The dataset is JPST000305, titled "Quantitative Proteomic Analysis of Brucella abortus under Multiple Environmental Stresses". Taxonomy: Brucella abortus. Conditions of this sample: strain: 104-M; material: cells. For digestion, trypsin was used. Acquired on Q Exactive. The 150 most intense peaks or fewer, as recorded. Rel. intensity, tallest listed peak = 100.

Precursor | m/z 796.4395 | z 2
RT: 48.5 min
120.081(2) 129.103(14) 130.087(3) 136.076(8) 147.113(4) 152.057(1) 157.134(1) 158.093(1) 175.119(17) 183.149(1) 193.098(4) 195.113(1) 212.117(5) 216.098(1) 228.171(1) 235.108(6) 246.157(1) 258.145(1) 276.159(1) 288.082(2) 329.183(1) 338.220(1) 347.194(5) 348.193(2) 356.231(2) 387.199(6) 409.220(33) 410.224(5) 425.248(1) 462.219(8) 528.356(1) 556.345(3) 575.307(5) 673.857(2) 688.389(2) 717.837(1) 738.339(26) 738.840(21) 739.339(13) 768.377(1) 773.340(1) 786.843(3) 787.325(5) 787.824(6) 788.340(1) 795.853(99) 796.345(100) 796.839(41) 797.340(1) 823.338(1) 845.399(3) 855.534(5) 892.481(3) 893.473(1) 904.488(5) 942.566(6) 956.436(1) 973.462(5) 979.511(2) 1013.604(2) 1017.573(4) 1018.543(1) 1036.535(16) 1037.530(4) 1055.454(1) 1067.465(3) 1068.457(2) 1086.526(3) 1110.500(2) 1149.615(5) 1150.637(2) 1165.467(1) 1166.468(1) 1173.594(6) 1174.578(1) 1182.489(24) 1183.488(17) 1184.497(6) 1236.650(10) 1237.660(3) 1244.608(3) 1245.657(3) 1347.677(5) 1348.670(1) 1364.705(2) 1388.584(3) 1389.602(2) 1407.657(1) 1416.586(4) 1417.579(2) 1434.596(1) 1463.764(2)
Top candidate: KVQSLGSGFIIDAEK, probability 0.99
Molecular formula: C71H118N18O23; Calculated mass: 1590.8617 Da; Precursor error: +1.7 ppm; Intensity explained: 18%; Backbone bonds with an ion: 13 of 14; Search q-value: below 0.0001; Taxon: Brucella abortus; Order not shown by the fragments: G8-F9
Peak labels: [(120.081, "imm. F"), (129.103, "y1-H2O"), (130.087, "y1-NH3"), (147.113, "y1"), (228.171, "b2"), (258.145, "y2-H2O"), (276.159, "y2"), (329.183, "y3-H2O"), (338.220, "b3-H2O"), (347.194, "y3"), (356.231, "b3"), (425.248, "b4-H2O"), (462.219, "y4"), (556.345, "b5"), (575.307, "y5"), (673.857, "y13-H2O²⁺"), (688.389, "y6"), (892.481, "y8"), (904.488, "b9"), (979.511, "y9"), (1017.573, "b10"), (1036.535, "y10"), (1037.530, "y10 isotope"), (1149.615, "y11"), (1236.650, "y12"), (1237.660, "y12 isotope"), (1347.677, "y13-NH3"), (1348.670, "y13-NH3 isotope"), (1364.705, "y13"), (1463.764, "y14")]